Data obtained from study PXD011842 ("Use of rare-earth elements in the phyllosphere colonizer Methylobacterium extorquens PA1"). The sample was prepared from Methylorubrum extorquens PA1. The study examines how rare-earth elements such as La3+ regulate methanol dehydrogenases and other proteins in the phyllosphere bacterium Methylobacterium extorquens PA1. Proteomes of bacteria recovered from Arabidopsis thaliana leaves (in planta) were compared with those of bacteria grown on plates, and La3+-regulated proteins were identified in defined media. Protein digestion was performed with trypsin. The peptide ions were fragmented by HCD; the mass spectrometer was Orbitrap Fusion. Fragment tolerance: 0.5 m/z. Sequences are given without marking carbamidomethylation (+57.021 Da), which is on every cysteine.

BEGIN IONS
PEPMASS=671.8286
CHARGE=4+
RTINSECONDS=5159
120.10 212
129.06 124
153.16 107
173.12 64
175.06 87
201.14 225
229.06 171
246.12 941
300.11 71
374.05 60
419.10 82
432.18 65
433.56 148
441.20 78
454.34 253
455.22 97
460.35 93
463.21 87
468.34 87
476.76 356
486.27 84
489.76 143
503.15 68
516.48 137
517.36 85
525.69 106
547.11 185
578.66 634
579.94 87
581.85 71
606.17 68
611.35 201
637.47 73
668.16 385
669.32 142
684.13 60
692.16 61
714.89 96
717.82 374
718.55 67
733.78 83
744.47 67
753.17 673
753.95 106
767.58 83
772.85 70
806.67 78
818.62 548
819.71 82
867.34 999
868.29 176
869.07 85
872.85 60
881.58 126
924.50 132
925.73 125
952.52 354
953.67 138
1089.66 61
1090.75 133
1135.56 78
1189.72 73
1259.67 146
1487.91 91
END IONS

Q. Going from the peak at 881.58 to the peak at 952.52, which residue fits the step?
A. A difference of 70.94 is observed; it matches alanine (A), residue mass 71.04.

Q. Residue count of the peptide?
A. 24 residues long.

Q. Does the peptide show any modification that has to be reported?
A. No, none to report.

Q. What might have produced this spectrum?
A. {"AGFRYGDNAPMAVIEFVDRDVDAR": "99%"}

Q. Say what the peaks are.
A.
mz,ion
120.10,imm F
129.06,b2
175.06,y1
229.06,y2-17
246.12,y2
432.18,b4
441.20,b8^2
460.35,y4
476.76,b9^2
525.69,b10^2
547.11,y9^2
578.66,y15^3
611.35,y10^2
717.82,y12^2
753.17,y13^2
767.58,b7
818.62,y14^2
867.34,y15^2
881.58,b8
924.50,a9
952.52,b9
953.67,b9 isotope
1487.91,y13-17

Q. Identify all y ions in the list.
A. y1, y2, y4, y9, y10, y12, y13, y14 and y15.

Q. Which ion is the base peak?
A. The peak at m/z 867.34 is y15^2: the last 15 residues (PMAVIEFVDRDVDAR), charge 2+.

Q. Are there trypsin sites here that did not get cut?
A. 2: after R4 and R19.

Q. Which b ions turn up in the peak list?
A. b2, b4, b7, b8, b9 and b10.